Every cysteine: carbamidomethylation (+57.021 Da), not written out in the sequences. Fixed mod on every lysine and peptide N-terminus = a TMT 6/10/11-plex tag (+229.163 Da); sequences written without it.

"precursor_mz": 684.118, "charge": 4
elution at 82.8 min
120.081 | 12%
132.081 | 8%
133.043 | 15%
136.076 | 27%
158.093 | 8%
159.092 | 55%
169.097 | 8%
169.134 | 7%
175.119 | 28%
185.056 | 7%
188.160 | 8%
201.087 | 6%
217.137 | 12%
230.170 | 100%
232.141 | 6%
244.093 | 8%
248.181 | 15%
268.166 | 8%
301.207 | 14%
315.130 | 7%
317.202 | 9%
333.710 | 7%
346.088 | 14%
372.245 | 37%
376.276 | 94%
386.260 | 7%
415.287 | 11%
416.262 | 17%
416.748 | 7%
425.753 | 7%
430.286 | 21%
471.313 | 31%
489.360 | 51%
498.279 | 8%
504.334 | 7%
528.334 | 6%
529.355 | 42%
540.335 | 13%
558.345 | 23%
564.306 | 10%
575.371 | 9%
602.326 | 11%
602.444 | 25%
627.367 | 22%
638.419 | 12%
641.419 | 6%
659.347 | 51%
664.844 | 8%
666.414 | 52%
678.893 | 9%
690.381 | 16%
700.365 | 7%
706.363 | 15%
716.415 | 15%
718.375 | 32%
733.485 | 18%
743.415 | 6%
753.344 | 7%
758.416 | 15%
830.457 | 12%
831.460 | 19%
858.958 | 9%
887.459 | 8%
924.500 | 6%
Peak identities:
175.119 → y1
232.141 → y2
416.262 → y4
602.326 → y6
659.347 → y7
758.416 → y8
887.459 → y9
858.958 → y15++
301.207 → b1
372.245 → b2
471.313 → b3
558.345 → b4
718.375 → b5
831.460 → b6
716.415 → b9++
158.093 → y1-NH3
540.335 → b4-H2O
700.365 → b5-H2O
690.381 → a5
244.093 → GGE internal
315.130 → GGEA internal
133.043 → imm(C(cam))
159.092 → imm(W)
230.170 → whole tag
Matches:
* AAVSCLWGKVNSDEVGGEALGR - confident, 99%
Chemical formula: C112[13C]8H195N31[15N]2O37S | Intensity explained: 47% | Bonds covered: 15 of 21 | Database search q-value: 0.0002 | Order taken from the database: G8-K9, V10-D13, G17-E18, A19-L20

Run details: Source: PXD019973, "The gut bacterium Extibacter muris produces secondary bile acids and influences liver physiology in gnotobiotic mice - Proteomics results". Source species: Mus musculus. Sample details: material: liver. Protease: trypsin. Measured on Q Exactive HF.